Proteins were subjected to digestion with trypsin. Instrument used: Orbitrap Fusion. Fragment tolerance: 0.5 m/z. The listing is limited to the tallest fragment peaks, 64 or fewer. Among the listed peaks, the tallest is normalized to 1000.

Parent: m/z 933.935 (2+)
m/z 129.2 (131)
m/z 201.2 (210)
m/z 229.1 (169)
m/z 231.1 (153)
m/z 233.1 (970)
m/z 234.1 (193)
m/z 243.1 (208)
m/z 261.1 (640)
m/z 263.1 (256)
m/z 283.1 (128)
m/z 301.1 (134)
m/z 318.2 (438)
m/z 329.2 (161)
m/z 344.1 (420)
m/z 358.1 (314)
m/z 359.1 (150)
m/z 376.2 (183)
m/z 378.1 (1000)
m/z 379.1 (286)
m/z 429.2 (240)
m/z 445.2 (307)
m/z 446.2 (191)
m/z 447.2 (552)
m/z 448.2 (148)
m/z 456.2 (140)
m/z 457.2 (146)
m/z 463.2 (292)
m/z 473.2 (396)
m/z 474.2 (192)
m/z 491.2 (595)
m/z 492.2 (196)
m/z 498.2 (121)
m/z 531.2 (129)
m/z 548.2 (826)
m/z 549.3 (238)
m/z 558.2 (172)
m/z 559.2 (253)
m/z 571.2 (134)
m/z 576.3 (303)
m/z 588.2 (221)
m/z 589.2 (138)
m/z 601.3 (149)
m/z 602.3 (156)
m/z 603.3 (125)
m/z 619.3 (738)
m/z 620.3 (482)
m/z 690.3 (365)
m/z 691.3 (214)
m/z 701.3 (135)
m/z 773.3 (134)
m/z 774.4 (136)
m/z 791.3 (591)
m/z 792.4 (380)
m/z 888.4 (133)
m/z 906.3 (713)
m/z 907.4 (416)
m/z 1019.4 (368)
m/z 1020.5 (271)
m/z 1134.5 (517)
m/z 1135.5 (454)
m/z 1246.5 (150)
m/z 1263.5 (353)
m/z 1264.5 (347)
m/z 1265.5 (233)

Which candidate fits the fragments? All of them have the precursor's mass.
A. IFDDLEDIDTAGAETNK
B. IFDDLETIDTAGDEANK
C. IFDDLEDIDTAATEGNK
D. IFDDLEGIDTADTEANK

(C)

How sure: almost certain, 99%
Identified fragments:
318.2 → y3
447.2 → y4
548.2 → y5
619.3 → y6
690.3 → y7
791.3 → y8
906.3 → y9
1019.4 → y10
1134.5 → y11
1263.5 → y12
376.2 → b3
491.2 → b4
301.1 → y3-NH3
429.2 → y4-H2O
531.2 → y5-NH3
601.3 → y6-H2O
602.3 → y6-NH3
773.3 → y8-H2O
774.4 → y8-NH3
888.4 → y9-H2O
1246.5 → y12-NH3
358.1 → b3-H2O
473.2 → b4-H2O
233.1 → a2
463.2 → a4
576.3 → a5
243.1 → b2-H2O or y2-H2O
261.1 → y2 or b2
448.2 → y4 isotope
492.2 → b4 isotope
549.3 → y5 isotope
691.3 → y7 isotope
792.4 → y8 isotope
907.4 → y9 isotope
1020.5 → y10 isotope
1135.5 → y11 isotope
1264.5 → y12 isotope